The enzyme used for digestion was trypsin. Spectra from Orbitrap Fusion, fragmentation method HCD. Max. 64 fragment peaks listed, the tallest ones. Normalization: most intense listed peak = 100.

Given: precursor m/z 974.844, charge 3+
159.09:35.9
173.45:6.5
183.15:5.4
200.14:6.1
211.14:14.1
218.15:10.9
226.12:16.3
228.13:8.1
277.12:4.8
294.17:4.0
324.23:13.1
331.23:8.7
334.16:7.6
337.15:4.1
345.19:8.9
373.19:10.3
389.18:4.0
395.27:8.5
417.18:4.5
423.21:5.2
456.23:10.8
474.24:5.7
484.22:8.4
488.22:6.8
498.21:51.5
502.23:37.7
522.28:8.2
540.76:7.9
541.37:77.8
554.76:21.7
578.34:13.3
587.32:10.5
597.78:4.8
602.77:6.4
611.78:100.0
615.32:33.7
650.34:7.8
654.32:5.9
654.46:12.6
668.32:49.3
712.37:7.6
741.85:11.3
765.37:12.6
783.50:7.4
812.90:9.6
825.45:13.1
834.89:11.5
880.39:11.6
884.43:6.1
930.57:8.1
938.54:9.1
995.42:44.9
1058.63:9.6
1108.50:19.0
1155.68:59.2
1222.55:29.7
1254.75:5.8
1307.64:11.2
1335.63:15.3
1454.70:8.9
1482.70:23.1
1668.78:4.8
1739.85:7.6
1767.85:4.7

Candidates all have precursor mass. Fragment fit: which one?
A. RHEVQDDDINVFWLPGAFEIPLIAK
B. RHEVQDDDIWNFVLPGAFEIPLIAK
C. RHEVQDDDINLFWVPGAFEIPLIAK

C, peptide RHEVQDDDINLFWVPGAFEIPLIAK. The number of matched b and y ions is 23 for A, 21 for B and 30 for C.

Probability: 99%
Labelled peaks:
m/z 159.09: imm W
m/z 183.15: int IP-CO
m/z 200.14: y2-H2O
m/z 211.14: int IP
m/z 218.15: y2
m/z 226.12: int PGA
m/z 228.13: int VQ
m/z 277.12: int FE
m/z 294.17: b2
m/z 324.23: int IPL
m/z 331.23: y3
m/z 334.16: int FW
m/z 373.19: int PGAF
m/z 395.27: int PLIA
m/z 423.21: b3
m/z 498.21: b8++
m/z 502.23: int PGAFE
m/z 522.28: b4
m/z 541.37: y5
m/z 554.76: b9++
m/z 578.34: y11++
m/z 602.77: b10-H2O++
m/z 611.78: b10++
m/z 615.32: int PGAFEI
m/z 650.34: b5
m/z 654.46: y6
m/z 668.32: b11++
m/z 741.85: b12++
m/z 765.37: b6
m/z 783.50: y7
m/z 834.89: b13++
m/z 880.39: b7
m/z 884.43: b14++
m/z 930.57: y8
m/z 995.42: b8
m/z 1058.63: y10
m/z 1108.50: b9
m/z 1155.68: y11
m/z 1222.55: b10
m/z 1254.75: y12
m/z 1307.64: a11
m/z 1335.63: b11
m/z 1454.70: a12
m/z 1482.70: b12
m/z 1668.78: b13
m/z 1739.85: a14
m/z 1767.85: b14